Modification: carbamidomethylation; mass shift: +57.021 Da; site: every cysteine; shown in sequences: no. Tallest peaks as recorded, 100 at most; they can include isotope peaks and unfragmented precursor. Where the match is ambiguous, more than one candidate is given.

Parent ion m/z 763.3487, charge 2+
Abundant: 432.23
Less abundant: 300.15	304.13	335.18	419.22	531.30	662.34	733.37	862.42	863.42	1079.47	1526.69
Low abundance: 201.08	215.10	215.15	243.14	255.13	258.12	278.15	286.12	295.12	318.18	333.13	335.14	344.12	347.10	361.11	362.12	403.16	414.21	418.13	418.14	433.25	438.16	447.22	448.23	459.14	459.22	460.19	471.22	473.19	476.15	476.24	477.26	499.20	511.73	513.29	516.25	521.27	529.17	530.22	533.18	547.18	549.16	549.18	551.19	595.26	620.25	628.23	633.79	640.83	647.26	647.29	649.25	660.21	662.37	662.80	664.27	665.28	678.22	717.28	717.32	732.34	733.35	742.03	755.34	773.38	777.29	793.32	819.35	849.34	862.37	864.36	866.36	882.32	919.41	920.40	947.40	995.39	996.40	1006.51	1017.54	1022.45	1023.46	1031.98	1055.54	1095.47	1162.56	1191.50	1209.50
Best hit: FGLEGCEAMVPGMK
P(correct): 99%
Modifications: only the fixed ones | Chemical formula: C65H104N16O20S3 | Calculated mass: 1524.6775 Da | Mass error: +3.5 ppm | Explained intensity: 54% | Bond coverage: 10 of 13 | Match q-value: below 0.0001 | Protein: 2-oxoglutarate dehydrogenase, mitochondrial (kgd1, O74378) | Position in protein: 271-284 | Neutral mass: 1524.683 Da | Order not fixed by the main ion series: F1-L3, M13-K14
Peak annotations: internal LE (243.14), y2+ (278.15), internal PGM (286.12), internal GLE (300.15), b3+ (318.18), y3+ (335.18), internal EGC (347.10), internal CEA (361.11), y4-H2O+ (414.21), internal GCEA (418.14), y4+ (432.23), b4+ (447.22), y9++ (511.73), y5+ (531.30), y6+ (662.34), b6+ (664.27), y7+ (733.37), b7+ (793.32), y8+ (862.42), y8+ isotope (863.42), b8+ (864.36), b9+ (995.39), b9+ isotope (996.40), y9+ (1022.45), y9+ isotope (1023.46), y10+ (1079.47), b11+ (1191.50)

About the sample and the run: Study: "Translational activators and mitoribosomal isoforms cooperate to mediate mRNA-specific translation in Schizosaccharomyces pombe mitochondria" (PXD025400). Taxon: Schizosaccharomyces pombe 927. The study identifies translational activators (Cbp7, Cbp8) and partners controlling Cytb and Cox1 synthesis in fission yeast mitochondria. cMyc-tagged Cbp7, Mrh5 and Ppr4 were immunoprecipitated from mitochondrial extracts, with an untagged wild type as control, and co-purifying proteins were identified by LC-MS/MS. Sample details: material: mitochondria; extract: anti-cMyc immunoprecipitate. The protease here was trypsin. Instrument of acquisition: timsTOF Pro.